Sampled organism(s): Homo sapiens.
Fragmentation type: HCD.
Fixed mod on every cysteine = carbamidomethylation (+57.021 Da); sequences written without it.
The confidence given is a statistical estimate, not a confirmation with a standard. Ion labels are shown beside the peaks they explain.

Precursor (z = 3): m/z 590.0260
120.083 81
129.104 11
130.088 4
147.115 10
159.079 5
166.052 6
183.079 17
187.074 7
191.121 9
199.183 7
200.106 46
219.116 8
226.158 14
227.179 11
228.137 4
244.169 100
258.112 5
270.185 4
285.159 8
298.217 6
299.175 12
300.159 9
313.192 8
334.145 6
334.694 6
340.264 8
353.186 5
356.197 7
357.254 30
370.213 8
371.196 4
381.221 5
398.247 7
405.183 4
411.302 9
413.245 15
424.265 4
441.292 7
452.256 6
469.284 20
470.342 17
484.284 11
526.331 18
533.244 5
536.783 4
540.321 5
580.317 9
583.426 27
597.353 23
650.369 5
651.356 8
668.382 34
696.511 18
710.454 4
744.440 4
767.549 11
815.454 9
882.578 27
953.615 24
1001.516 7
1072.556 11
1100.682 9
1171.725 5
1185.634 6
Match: none found